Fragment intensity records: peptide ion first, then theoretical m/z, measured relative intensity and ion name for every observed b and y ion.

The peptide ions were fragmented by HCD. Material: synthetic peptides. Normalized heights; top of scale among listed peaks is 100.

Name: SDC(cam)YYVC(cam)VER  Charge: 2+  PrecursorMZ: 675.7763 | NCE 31
175.119=21 = y1
203.066=11 = b2
304.162=8 = y2
363.097=35 = b3
403.230=8 = y3
526.160=5 = b4
563.261=49 = y4
574.747=3 = y8²⁺
662.329=69 = y5
689.224=3 = b5
825.392=100 = y6
988.456=53 = y7
1148.486=13 = y8

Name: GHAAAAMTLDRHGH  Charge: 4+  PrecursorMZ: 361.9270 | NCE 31
156.077=73 = y1
195.088=63 = b2
204.603=1 = b5²⁺
213.098=33 = y2
253.633=11 = y4²⁺
266.125=70 = b3
279.144=2 = y7³⁺
311.146=18 = y5²⁺
337.162=77 = b4
350.157=9 = y3
367.688=46 = y6²⁺
408.199=100 = b5
418.212=97 = y7²⁺
479.236=75 = b6
483.732=23 = y8²⁺
506.258=15 = y4
519.251=4 = y9²⁺
610.277=4 = b7
621.285=46 = y5
734.369=22 = y6
835.417=16 = y7

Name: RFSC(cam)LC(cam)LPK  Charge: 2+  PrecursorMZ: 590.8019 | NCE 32
147.113=12 = y1
244.166=100 = y2
276.123=2 = b4²⁺
332.665=7 = b5²⁺
357.250=6 = y3
412.681=4 = b6²⁺
469.223=1 = b7²⁺
517.280=2 = y4
517.749=1 = b8²⁺
551.240=11 = b4
664.324=23 = b5
824.354=37 = b6
877.427=1 = y7
937.438=64 = b7
1024.495=2 = y8

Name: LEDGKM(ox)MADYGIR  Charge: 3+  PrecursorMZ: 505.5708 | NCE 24
175.119=4 = y1
243.134=27 = b2
254.648=2 = y4²⁺
345.224=7 = y3
358.161=3 = b3
411.180=2 = b7²⁺
446.699=3 = b8²⁺
504.212=2 = b9²⁺
508.288=13 = y4
543.277=2 = b5
550.765=3 = y9²⁺
579.276=13 = y10²⁺
623.315=22 = y5
636.789=100 = y11²⁺
690.313=2 = b6
694.352=8 = y6
701.310=37 = y12²⁺
825.392=5 = y7
972.428=5 = y8
1007.417=2 = b9

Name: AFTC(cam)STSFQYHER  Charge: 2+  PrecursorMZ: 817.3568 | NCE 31
175.119=17 = y1
219.113=42 = b2
304.162=18 = y2
320.160=17 = b3
441.220=26 = y3
604.284=29 = y4
657.780=15 = y10²⁺
708.304=22 = y11²⁺
732.342=27 = y5
879.411=37 = y6
966.443=68 = y7
1067.490=61 = y8
1154.522=100 = y9
1314.553=52 = y10
1415.601=39 = y11

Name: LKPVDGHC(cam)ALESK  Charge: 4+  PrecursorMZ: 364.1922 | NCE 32
147.113=57 = y1
234.145=100 = y2
242.186=25 = b2
249.810=3 = b7³⁺
277.171=2 = b5²⁺
363.187=22 = y3
374.211=4 = b7²⁺
404.861=2 = y11³⁺
422.703=12 = y7²⁺
451.213=9 = y8²⁺
454.226=6 = b8²⁺
476.271=18 = y4
489.745=2 = b9²⁺
508.727=16 = y9²⁺
547.309=14 = y5
553.334=2 = b5
558.261=6 = y10²⁺
606.788=14 = y11²⁺
707.339=25 = y6
747.415=2 = b7
844.398=3 = y7
901.420=4 = y8
1016.447=10 = y9

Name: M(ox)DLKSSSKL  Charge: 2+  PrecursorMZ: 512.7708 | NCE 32
132.102=27 = y1
260.197=43 = y2
263.070=90 = b2
325.198=23 = y6²⁺
347.229=23 = y3
376.154=100 = b3
381.740=40 = y7²⁺
434.261=22 = y4
447.223=55 = b8²⁺
521.293=64 = y5
649.388=82 = y6
762.472=49 = y7
765.345=46 = b7
877.499=23 = y8